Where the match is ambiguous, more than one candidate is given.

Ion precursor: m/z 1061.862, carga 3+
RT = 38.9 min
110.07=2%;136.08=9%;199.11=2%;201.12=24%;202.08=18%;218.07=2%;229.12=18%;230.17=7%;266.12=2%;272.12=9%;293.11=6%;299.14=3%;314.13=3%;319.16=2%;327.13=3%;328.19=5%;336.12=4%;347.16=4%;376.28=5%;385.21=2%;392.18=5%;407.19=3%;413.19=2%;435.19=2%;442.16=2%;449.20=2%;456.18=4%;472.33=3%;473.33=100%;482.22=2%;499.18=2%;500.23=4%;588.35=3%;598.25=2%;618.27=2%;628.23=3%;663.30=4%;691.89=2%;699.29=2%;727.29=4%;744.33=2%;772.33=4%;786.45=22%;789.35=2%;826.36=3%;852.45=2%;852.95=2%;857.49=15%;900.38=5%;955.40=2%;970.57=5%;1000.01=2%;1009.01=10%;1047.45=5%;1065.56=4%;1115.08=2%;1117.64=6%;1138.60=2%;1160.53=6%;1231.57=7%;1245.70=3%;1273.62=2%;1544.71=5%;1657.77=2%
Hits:
#1 DIVGDYYEVLPTDYGTHQFIAPTDPK(+229.16) - 99%
Formula: C144[13C]4H216N31[15N]O46 | Calculated mass: 3182.5651 Da | Explained intensity: 78% | Cleavages seen: 19 of 25 | Measured neutral mass: 3182.564 Da | Residues whose order the peaks leave open: D1-I2, P11-D13, Y14-T16, P22-T23
Peak assignments: y1 (376.28) | y2 (473.33) | y3 (588.35) | y5 (786.45) | y6 (857.49) | y7 (970.57) | y8 (1117.64) | y9 (1245.70) | y10++ (691.89) | y13++ (852.45) | y16++ (1009.01) | y17++ (1065.56) | y18++ (1115.08) | b2 (229.12) | b3 (328.19) | b4 (385.21) | b5 (500.23) | b6 (663.30) | b7 (826.36) | b8 (955.40) | y16-H2O++ (1000.01) | b5-H2O (482.22) | a2 (201.12) | internal PT (199.11) | internal HQ (266.12) | internal VGD (272.12) | internal YE (293.11) | internal YY-CO (299.14) | internal PTD (314.13) | internal YY (327.13) | internal GDY (336.12) | internal YEV (392.18) | internal HQF (413.19) | internal VGDY (435.19) | internal DYY (442.16) | internal YYE (456.18) | internal GDYY (499.18) | Imm-H (110.07) | Imm-Y (136.08) | whole tag (230.17) | y13++ 13C (852.95)

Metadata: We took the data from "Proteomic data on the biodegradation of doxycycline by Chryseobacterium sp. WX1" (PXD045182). Source organism: Chryseobacterium sp. P567. Sample details: strain: WX1; material: cells; time: 24 h; medium: doxycycline degradation medium. For digestion, trypsin was used. The fragmentation method was HCD, and the measurements were made on Orbitrap Exploris 480.